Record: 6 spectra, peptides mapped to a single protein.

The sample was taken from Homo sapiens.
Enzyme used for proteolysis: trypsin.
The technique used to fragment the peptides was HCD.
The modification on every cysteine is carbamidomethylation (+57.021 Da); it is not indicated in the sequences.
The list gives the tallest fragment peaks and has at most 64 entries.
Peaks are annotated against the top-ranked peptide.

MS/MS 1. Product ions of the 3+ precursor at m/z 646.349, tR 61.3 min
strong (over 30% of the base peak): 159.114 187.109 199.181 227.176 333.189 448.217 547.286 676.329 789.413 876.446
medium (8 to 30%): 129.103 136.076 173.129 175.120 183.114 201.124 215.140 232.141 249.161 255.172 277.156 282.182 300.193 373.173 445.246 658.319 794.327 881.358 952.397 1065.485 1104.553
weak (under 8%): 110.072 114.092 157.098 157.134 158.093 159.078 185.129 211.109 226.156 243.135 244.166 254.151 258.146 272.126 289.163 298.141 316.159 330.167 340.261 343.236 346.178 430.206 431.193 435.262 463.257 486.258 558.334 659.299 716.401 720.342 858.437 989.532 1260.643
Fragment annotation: 175.120 = y1 | 232.141 = y2 | 333.189 = y3 | 448.217 = y4 | 547.286 = y5 | 676.329 = y6 | 789.413 = y7 | 876.446 = y8 | 989.532 = y9 | 1104.553 = y10 | 1260.643 = y12 | 187.109 = b2 | 300.193 = b3 | 463.257 = b4 | 158.093 = y1-NH3 | 316.159 = y3-NH3 | 430.206 = y4-H2O | 431.193 = y4-NH3 | 658.319 = y6-H2O | 659.299 = y6-NH3 | 858.437 = y8-H2O | 486.258 = y9-H2O++ | 282.182 = b3-H2O | 445.246 = b4-H2O | 558.334 = b5-H2O | 716.401 = b7-H2O | 159.114 = a2 | 435.262 = a4 | 129.103 = GV-CO internal | 157.098 = GV internal | 159.078 = TG internal | 173.129 = IS-CO internal | 183.114 = IS-H2O internal | 201.124 = IS internal | 215.140 = LT internal | 243.135 = LE internal | 249.161 = LY-CO internal | 258.146 = TGV internal | 272.126 = GVD internal | 277.156 = LY internal | 330.167 = SLE internal | 373.173 = TGVD internal | 136.076 = imm Y
Proposed peptide: SVLYLTGVDISLEVDTGR (almost certain, 99%)

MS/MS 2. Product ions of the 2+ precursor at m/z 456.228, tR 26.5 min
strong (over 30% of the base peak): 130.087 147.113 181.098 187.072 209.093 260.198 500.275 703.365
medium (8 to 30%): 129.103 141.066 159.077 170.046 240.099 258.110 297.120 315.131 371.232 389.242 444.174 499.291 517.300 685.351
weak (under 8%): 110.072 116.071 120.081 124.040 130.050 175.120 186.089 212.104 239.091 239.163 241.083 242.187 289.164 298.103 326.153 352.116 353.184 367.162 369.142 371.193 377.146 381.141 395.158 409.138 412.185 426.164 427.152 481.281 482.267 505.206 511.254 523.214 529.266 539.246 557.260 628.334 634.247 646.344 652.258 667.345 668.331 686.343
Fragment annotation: 147.113 = y1 | 260.198 = y2 | 389.242 = y3 | 517.300 = y4 | 646.344 = y5 | 703.365 = y6 | 209.093 = b2 | 395.158 = b4 | 523.214 = b5 | 652.258 = b6 | 129.103 = y1-H2O | 130.087 = y1-NH3 | 242.187 = y2-H2O | 371.232 = y3-H2O | 499.291 = y4-H2O | 500.275 = y4-NH3 | 628.334 = y5-H2O | 685.351 = y6-H2O | 686.343 = y6-NH3 | 377.146 = b4-H2O | 505.206 = b5-H2O | 634.247 = b6-H2O | 181.098 = a2 | 367.162 = a4 | 159.077 = GE-CO internal | 187.072 = GE internal | 240.099 = EQ-H2O internal | 258.110 = EQ internal | 297.120 = GEQ-H2O internal | 315.131 = GEQ internal | 353.184 = QEI-H2O internal | 371.193 = QEI internal | 412.185 = PGEQ internal | 444.174 = GEQE internal
Proposed peptide: [Gln->pyro-Glu]-QPGEQEIK (almost certain, 99%)

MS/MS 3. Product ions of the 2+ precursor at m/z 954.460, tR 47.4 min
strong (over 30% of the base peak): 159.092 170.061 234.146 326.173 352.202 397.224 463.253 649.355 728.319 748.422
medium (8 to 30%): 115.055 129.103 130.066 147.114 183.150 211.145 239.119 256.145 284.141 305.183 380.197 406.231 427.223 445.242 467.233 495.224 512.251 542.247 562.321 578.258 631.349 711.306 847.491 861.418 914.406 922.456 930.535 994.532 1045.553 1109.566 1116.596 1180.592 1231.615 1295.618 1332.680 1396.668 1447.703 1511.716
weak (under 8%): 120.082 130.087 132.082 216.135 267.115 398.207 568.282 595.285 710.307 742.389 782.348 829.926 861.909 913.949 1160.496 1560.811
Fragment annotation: 147.114 = y1 | 234.146 = y2 | 305.183 = y3 | 406.231 = y4 | 463.253 = y5 | 562.321 = y6 | 649.355 = y7 | 748.422 = y8 | 847.491 = y9 | 994.532 = y10 | 1109.566 = y11 | 1180.592 = y12 | 1295.618 = y13 | 1396.668 = y14 | 861.418 = y17++ | 284.141 = b2 | 397.224 = b3 | 512.251 = b4 | 728.319 = b6 | 1160.496 = b10 | 129.103 = y1-H2O | 130.087 = y1-NH3 | 216.135 = y2-H2O | 445.242 = y5-H2O | 631.349 = y7-H2O | 930.535 = y10-CH4SO | 1045.553 = y11-CH4SO | 1116.596 = y12-CH4SO | 1231.615 = y13-CH4SO | 1447.703 = y15-CH4SO | 595.285 = b5-H2O | 256.145 = a2 | 922.456 = p-CH4SO++ | 183.150 = PL-CO internal | 211.145 = PL internal | 326.173 = PLD internal | 427.223 = PLDT internal | 542.247 = PLDTD internal | 159.092 = imm W
Proposed peptide: WPLDTDADM[Oxidation]VVSVGTASK (almost certain, 99%)

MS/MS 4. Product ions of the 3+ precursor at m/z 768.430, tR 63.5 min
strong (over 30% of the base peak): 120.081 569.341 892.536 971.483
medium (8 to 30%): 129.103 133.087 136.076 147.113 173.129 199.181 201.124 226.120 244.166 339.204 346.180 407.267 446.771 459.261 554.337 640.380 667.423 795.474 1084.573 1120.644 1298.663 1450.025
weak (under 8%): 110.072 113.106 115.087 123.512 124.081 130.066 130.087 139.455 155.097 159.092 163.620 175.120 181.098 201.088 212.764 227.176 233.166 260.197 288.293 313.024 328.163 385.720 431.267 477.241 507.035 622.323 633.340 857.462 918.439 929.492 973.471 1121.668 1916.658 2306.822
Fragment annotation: 147.113 = y1 | 260.197 = y2 | 407.267 = y3 | 554.337 = y4 | 667.423 = y5 | 795.474 = y6 | 892.536 = y7 | 446.771 = y7++ | 1120.644 = y9 | 569.341 = b5 | 640.380 = b6 | 971.483 = b9 | 1084.573 = b10 | 1298.663 = b12 | 129.103 = y1-H2O | 130.087 = y1-NH3 | 477.241 = b9-H2O++ | 201.088 = AE internal | 226.120 = PQ internal | 339.204 = IPQ internal | 633.340 = PQLFF internal | 120.081 = imm F
Proposed peptide: RELGLAESDIVDIPQLFFLK (almost certain, 99%)

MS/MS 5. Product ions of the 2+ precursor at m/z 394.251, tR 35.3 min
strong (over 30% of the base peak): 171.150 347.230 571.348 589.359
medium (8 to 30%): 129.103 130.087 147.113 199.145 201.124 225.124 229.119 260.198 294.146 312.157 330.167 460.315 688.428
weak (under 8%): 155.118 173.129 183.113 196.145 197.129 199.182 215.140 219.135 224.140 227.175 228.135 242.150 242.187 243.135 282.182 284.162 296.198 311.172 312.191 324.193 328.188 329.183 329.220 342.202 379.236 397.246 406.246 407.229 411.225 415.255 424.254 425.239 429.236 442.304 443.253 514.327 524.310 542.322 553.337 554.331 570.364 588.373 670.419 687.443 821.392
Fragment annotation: 147.113 = y1 | 260.198 = y2 | 347.230 = y3 | 460.315 = y4 | 589.359 = y5 | 688.428 = y6 | 199.145 = b2 | 328.188 = b3 | 129.103 = y1-H2O | 130.087 = y1-NH3 | 242.187 = y2-H2O | 329.220 = y3-H2O | 442.304 = y4-H2O | 571.348 = y5-H2O | 670.419 = y6-H2O | 171.150 = a2 | 173.129 = LS-CO internal | 183.113 = LS-H2O internal | 201.124 = LS internal | 215.140 = Q[Deamidated]L-CO internal | 229.119 = VQ[Deamidated] internal | 243.135 = Q[Deamidated]L internal | 312.157 = Q[Deamidated]LS-H2O internal | 330.167 = Q[Deamidated]LS internal | 342.202 = VQ[Deamidated]L internal | 429.236 = VQ[Deamidated]LS internal | 443.253 = Q[Deamidated]LSL internal
Proposed peptide: VVQ[Deamidated]LSLK (almost certain, 99%)

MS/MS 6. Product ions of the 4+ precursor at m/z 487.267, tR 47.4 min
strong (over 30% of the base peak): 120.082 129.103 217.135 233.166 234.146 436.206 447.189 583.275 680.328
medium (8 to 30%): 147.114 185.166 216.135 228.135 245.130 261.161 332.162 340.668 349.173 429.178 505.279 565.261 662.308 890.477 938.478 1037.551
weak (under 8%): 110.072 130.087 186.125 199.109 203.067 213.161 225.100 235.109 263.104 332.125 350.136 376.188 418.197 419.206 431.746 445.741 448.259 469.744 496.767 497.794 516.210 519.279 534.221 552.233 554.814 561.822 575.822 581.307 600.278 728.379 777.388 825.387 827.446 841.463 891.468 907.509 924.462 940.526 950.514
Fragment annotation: 147.114 = y1 | 234.146 = y2 | 349.173 = y3 | 436.206 = y4 | 583.275 = y5 | 680.328 = y6 | 340.668 = y6++ | 261.161 = b2 | 376.188 = b3 | 600.278 = b5 | 728.379 = b6 | 841.463 = b7 | 940.526 = b8 | 129.103 = y1-H2O | 130.087 = y1-NH3 | 216.135 = y2-H2O | 418.197 = y4-H2O | 565.261 = y5-H2O | 575.822 = b10-NH3++ | 891.468 = b16-H2O++ | 233.166 = a2 | 185.166 = LV-CO internal | 203.067 = DS internal | 213.161 = LV internal | 217.135 = PF-CO internal | 225.100 = SH internal | 228.135 = LN internal | 235.109 = FS internal | 245.130 = PF internal | 263.104 = FD internal | 332.125 = FDS-H2O internal | 332.162 = PFS internal | 350.136 = FDS internal | 447.189 = PFSD internal | 534.221 = PFSDS internal | 110.072 = imm H | 120.082 = imm F
Proposed peptide: LFDSHKLVLNVPFSDSK (almost certain, 99%)

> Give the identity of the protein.
Protein-arginine deiminase type-1 (PADI1, Q9ULC6).

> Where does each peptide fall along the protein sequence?
VVQLSLK (6-12), WPLDTDADMVVSVGTASK (68-85), SVLYLTGVDISLEVDTGR (108-125), LFDSHKLVLNVPFSDSK (193-209), QPGEQEIK (241-248), RELGLAESDIVDIPQLFFLK (556-575).

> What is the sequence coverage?
They cover 13% of the protein, 88 of its 663 residues.